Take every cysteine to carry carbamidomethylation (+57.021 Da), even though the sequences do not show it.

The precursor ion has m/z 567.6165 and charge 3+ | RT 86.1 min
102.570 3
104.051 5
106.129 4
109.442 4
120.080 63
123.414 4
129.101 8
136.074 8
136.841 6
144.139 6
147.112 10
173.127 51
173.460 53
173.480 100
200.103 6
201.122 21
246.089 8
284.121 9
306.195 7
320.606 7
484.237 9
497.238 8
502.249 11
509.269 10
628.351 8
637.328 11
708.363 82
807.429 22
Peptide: SLETAMNFVAQNTFK [0.99]
PTMs: none; Organism: Labeo rohita; Precursor neutral mass: 1699.828 Da; Order taken from the database: S1-L2, E3-A5, M6-F8, N12-F14
Peak labels: 104.051 = imm M; 120.080 = imm F; 129.101 = y1-H2O; 147.112 = y1; 173.127 = a2; 200.103 = internal-AQ; 201.122 = b2; 246.089 = internal-MN; 484.237 = b5-H2O; 502.249 = b5; 509.269 = y4; 637.328 = y5; 708.363 = y6; 807.429 = y7

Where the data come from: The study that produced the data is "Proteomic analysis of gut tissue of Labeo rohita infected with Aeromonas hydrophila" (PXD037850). Source species: Labeo rohita. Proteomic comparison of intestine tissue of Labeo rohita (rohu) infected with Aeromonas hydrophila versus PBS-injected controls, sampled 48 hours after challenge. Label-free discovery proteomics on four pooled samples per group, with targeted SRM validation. Recorded for this sample: material: intestine tissue; treatment: vehicle (PBS injection); time: 48 hours post infection. Digestion enzyme: trypsin. Instrument: Orbitrap Fusion (fragmentation by HCD).